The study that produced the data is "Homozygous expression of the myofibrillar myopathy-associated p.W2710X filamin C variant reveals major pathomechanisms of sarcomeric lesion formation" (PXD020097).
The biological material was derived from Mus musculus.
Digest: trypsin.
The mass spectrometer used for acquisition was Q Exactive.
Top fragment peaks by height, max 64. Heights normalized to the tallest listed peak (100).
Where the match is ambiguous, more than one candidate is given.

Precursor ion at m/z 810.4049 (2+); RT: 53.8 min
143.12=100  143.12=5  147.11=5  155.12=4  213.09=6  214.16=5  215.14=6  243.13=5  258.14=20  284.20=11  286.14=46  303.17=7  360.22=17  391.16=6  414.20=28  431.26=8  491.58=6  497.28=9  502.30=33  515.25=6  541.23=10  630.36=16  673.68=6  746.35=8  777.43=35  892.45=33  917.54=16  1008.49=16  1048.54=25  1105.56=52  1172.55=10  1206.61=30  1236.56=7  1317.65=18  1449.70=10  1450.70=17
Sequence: [Carbamidomethyl]-LDQTGGVDFQAANVK - 85%; another sequence or form - 15%
Modified residues: carbamidomethylation on the N-terminus
Calculated mass: 1618.7951 Da
Intensity explained: 79%
Order taken from the database: G6-V7, N13-V14
Annotated peaks: {"a1": 143.12, "y1": 147.11, "a2": 258.14, "b2": 286.14, "y3": 360.22, "int(DFQ)": 391.16, "b3": 414.20, "y4": 431.26, "y5": 502.30, "b4": 515.25, "y6": 630.36, "y7": 777.43, "y8": 892.45, "y10": 1048.54, "y11": 1105.56, "y12": 1206.61, "y13-NH3": 1317.65, "y14": 1449.70, "y14 13C": 1450.70}